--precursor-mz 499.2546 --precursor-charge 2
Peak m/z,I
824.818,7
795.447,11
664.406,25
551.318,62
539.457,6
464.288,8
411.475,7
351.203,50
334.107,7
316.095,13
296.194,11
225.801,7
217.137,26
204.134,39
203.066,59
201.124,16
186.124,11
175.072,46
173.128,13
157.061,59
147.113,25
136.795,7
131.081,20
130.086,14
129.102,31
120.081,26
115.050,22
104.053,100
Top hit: SDMLSIFGK (0.99)
Modifications: none
Formula: C44H72N10O14S
Share of listed intensity explained: 76%
Cleavages seen: 7 of 8
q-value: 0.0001
Taxon: Bacillus subtilis
Observed mass: 996.495 Da
What each peak is: imm M = 104.053; imm F = 120.081; y(1)-H2O+ = 129.102; y(1)-NH3+ = 130.086; y(1)+ = 147.113; int(LS-CO) = 173.128; a(2)+ = 175.072; y(2)-H2O+ = 186.124; int(LS) = 201.124; b(2)+ = 203.066; y(2)+ = 204.134; b(3)-H2O+ = 316.095; b(3)+ = 334.107; y(3)+ = 351.203; y(4)+ = 464.288; y(5)+ = 551.318; y(6)+ = 664.406; y(7)+ = 795.447

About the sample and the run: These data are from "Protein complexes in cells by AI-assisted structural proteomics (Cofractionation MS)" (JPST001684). Origin (species): Bacillus subtilis subsp. subtilis str. 168. The sample: strain: 168. The digesting enzyme was trypsin. The spectra were recorded on Q Exactive.